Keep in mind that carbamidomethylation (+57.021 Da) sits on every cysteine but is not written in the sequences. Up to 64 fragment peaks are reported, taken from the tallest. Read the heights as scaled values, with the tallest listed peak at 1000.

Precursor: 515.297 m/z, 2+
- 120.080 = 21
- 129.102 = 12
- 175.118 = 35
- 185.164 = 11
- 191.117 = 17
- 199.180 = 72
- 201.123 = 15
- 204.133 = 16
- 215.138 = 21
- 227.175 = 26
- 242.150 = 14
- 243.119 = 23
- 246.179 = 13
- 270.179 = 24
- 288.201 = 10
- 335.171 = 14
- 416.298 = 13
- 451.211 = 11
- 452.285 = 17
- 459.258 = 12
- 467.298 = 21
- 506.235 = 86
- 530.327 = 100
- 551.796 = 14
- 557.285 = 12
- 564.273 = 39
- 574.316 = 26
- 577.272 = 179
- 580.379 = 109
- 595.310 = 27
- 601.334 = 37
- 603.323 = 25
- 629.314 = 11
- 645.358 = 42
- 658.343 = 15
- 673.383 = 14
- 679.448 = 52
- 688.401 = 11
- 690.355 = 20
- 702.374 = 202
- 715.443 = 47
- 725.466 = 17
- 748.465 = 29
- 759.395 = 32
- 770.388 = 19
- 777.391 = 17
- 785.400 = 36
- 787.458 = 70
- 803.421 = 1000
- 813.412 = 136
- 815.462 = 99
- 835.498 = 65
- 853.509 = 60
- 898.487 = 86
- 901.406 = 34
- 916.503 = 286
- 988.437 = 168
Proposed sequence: ILTGDELLR (probable)
PTMs: none; Chemical formula: C45H80N12O15; Matched intensity: 52%
Interpreted peaks: 175.12 [y1+], 199.18 [a2+], 215.14 [internal LT], 227.18 [b2+], 288.20 [y2+], 530.33 [y4+], 629.31 [b6+], 645.36 [y5+], 702.37 [y6+], 803.42 [y7+], 898.49 [y8-H2O+], 916.50 [y8+]

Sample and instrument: The analysed material came from Polytomella sp. SAG 198.80. Sample conditions: strain: SAG 198.80; material: cells; medium: HBP medium with butyrate (1 gC/L); time: exponential growth phase. Proteins were subjected to digestion with trypsin. Acquisition instrument: Q Exactive HF.